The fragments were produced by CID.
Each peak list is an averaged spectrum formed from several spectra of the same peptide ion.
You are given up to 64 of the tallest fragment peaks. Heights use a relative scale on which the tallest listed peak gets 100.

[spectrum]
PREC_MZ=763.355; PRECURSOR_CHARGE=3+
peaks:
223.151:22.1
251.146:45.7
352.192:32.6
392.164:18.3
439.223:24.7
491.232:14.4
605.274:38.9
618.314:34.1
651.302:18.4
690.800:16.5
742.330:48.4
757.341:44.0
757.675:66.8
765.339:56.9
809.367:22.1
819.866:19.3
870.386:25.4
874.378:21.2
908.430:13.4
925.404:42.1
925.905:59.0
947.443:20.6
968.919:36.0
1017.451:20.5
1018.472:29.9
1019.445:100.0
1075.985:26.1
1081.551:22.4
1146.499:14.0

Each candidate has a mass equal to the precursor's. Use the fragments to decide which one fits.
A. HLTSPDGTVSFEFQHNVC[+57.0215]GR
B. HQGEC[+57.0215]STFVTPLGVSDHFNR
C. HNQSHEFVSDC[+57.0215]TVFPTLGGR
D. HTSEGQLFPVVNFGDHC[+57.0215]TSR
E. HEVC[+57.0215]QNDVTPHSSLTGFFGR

A, sequence HLTSPDGTVSFEFQHNVC[+57.0215]GR. Looking at matched b and y ions, we get 18 for A, 2 for B, 1 for C, 1 for D and 1 for E.

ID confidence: 0.99
Assigned peaks:
223.151  a(2)
251.146  b(2)
352.192  b(3)
392.164  y(3)
439.223  b(4)
491.232  y(4)
605.274  y(5)
651.302  b(6)
690.800  y(11)²⁺
742.330  y(6)
757.341  p-H2O³⁺
757.675  p-NH3³⁺
765.339  b(14)-NH3²⁺
809.367  b(8)
870.386  y(7)
908.430  b(9)
925.404  y(16)²⁺
925.905  y(16)²⁺ iso1
968.919  y(17)²⁺
1017.451  y(8)
1019.445  y(18)²⁺
1075.985  y(19)²⁺
1146.499  y(9)